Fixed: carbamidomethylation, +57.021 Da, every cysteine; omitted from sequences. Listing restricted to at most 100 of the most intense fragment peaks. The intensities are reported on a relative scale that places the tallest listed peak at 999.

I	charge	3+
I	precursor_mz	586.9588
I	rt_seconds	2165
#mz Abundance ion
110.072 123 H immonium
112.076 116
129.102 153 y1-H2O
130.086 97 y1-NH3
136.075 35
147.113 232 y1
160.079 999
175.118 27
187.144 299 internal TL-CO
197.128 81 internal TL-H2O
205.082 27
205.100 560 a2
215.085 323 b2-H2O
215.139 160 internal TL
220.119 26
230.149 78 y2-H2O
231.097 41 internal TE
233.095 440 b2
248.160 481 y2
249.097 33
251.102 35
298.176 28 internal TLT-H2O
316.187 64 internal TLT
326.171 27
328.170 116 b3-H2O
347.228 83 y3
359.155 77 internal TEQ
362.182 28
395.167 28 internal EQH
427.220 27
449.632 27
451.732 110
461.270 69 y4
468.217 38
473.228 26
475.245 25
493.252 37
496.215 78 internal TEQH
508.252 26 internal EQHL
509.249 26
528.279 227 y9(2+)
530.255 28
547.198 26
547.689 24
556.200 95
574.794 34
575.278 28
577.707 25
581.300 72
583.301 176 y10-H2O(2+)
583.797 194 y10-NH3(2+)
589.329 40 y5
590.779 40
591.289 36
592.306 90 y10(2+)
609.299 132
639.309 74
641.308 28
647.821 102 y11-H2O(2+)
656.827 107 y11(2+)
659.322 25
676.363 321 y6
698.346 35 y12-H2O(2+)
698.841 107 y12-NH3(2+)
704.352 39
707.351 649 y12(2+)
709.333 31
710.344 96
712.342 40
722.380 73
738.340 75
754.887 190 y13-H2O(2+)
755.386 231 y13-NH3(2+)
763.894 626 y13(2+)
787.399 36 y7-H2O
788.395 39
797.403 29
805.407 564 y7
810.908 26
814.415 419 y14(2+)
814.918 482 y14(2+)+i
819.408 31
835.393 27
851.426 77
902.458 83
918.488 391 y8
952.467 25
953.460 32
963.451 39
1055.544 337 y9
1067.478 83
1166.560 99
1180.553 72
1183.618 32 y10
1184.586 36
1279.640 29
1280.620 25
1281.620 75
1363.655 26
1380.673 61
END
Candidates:
1. MTLTEQHLESQNVTK (99%)
Elemental formula: C73H123N21O27S; Error: -4.1 ppm; Matched intensity: 71%; From protein: Protein Smaug homolog 2 (SAMD4B, Q5PRF9); Observed mass: 1757.855 Da

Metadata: This sample is of Homo sapiens origin. Peptide fragmentation: HCD.